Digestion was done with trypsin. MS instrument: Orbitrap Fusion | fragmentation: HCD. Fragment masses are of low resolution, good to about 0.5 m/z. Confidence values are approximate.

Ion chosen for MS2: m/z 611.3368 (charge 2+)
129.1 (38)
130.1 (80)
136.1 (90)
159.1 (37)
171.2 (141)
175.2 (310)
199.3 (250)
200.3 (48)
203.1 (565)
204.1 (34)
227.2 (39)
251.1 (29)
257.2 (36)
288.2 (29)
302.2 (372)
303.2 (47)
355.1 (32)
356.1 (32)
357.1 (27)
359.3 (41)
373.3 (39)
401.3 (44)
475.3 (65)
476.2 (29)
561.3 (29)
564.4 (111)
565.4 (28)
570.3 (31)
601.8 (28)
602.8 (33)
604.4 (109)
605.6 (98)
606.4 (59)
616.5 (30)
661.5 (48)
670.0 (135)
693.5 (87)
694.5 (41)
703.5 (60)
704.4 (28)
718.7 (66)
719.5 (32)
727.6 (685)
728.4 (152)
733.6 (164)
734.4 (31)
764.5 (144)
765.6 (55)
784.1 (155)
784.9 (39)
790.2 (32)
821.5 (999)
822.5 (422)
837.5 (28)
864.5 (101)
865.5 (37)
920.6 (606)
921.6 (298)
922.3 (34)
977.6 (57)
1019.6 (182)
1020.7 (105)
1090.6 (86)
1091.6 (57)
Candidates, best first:
1) MAVVGAEYILR (0.99)
Modified residues: none | Chemical formula: C55H92N14O15S | Precursor error: +0.3 ppm | Intensity explained: 58% | Termini: one end was not made by the enzyme | Stretches of unproven order: Y8-I9, L10-R11
Explained peaks: 288.2 y2 | 564.4 y4 | 693.5 y5 | 764.5 y6 | 821.5 y7 | 920.6 y8 | 1019.6 y9 | 1090.6 y10 | 203.1 b2 | 302.2 b3 | 373.3 a4 | 175.2 y1 or a2 | 136.1 immonium Y | 565.4 y4 isotope | 694.5 y5 isotope | 765.6 y6 isotope | 822.5 y7 isotope | 921.6 y8 isotope | 1020.7 y9 isotope | 1091.6 y10 isotope